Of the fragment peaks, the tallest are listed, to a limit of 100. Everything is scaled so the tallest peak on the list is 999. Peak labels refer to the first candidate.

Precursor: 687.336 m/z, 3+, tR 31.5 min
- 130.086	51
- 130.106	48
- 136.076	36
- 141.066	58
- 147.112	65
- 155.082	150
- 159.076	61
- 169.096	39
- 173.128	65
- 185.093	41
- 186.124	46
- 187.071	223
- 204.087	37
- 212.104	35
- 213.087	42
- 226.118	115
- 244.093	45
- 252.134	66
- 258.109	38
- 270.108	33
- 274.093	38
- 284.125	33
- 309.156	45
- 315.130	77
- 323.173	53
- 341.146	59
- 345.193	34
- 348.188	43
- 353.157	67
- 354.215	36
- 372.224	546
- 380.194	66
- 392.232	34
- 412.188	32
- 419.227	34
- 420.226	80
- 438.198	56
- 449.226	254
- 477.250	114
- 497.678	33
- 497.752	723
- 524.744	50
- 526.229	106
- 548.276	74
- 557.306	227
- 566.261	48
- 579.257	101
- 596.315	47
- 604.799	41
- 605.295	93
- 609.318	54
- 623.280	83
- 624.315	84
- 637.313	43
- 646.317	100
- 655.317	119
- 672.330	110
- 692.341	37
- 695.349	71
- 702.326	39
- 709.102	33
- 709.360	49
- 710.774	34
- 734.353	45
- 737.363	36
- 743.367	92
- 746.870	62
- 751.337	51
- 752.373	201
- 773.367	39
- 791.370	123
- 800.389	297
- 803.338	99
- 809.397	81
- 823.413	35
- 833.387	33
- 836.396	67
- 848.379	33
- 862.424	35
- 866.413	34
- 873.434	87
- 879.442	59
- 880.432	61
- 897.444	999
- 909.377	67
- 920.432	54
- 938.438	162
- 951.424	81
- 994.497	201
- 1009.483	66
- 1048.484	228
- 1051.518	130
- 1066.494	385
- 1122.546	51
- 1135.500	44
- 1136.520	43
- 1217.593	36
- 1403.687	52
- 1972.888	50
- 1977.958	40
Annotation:
147.112  y1
372.224  y4
557.306  y6
672.330  y7
743.367  y8
800.389  y9
897.444  y10
449.226  y10^2+
994.497  y11
497.752  y11^2+
1051.518  y12
1122.546  y13
873.434  y20^2+
187.071  b2
258.109  b3
315.130  b4
412.188  b5
566.261  b7
734.353  b9
791.370  b10
938.438  b11
1009.483  b12
1066.494  b13
130.086  y1-NH3
354.215  y4-H2O
879.442  y10-H2O
773.367  b10-H2O
920.432  b11-H2O
1048.484  b13-H2O
159.076  a2
155.082  int GP
169.096  int PA
226.118  int QP
244.093  int GAD
252.134  int GPP
309.156  int GPPG
323.173  int AGPP
341.146  int PGAD
380.194  int PGPAG
420.226  int PPGPA
438.198  int PPGAD
477.250  int PPGPAG
526.229  int PGADGQ
Rank 1: GEAGPPGPAGFAGPPGADGQPGAK
Confidence: very strong
Share of listed intensity explained: 67%
Backbone bonds with an ion: 17 of 23
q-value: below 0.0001
Protein's organism: Mus musculus
Order not fixed by the main ion series: G1-E2, P6-G7, P8-A9, G19-Q20, P21-A23

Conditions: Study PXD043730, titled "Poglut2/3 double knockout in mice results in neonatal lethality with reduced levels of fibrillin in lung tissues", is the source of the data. The sample was obtained from Mus musculus. Digestion was done with trypsin. Fragment spectra were generated by HCD and measured on Q Exactive.